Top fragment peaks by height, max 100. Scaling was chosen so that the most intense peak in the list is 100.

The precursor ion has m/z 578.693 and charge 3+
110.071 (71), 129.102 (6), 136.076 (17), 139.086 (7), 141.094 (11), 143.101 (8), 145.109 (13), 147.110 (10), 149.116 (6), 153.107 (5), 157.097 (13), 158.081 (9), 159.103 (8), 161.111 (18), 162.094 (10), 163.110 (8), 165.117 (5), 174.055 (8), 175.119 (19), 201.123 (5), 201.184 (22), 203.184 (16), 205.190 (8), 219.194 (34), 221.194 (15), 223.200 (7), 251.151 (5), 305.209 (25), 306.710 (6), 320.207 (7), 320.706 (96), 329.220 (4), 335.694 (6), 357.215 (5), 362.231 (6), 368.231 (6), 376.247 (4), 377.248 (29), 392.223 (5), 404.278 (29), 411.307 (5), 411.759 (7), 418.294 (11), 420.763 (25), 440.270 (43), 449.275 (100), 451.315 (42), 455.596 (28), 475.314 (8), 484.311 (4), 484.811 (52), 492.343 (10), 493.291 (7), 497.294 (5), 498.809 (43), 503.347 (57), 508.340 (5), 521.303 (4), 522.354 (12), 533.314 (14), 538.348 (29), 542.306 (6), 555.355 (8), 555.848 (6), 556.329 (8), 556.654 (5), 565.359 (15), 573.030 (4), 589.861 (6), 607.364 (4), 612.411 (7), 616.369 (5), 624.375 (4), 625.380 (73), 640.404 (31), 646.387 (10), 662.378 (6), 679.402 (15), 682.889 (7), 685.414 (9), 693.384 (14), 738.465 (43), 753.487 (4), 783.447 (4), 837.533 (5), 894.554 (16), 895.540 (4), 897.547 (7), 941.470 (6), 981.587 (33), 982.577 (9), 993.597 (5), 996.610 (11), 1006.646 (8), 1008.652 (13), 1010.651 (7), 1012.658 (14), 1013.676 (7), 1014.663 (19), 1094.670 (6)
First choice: (+304.21)-VVHLSGVISSK(+304.21)
Reliability: almost certain, 99%
Modified residues: an iTRAQ 8-plex tag on the N-terminus and an iTRAQ 8-plex tag on K11
Molecular formula: C64[13C]14H136N20[15N]2O21
Share of listed intensity explained: 57%
Bonds covered: 10 of 10
Protein: Uncharacterized protein (PTTT1_LOCUS2892, A0A8J9X0Y6)
Precursor neutral mass: 1733.057 Da
Fragment matches:
110.071 imm. H
129.102 int. GV-CO
157.097 int. GV
201.123 int. LS
251.151 int. HL
305.209 intact tag
320.706 b3++
357.215 int. LSGV
377.248 b4++
404.278 b1
411.759 b5-H2O++
420.763 b5++
440.270 b6-H2O++
449.275 b6++
451.315 y1
498.809 b7++
503.347 b2
538.348 y2
555.355 b8++
589.861 b9-H2O++
607.364 y3-H2O
612.411 a3
616.369 y9++
625.380 y3
640.404 b3
738.465 y4
753.487 b4
837.533 y5
894.554 y6
897.547 b6
981.587 y7
996.610 b7
1094.670 y8

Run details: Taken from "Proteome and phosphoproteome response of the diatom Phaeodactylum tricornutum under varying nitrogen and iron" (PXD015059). Species sampled: Phaeodactylum tricornutum. The sample: material: cells. The digest was prepared with trypsin. These spectra were measured on LTQ Orbitrap Velos.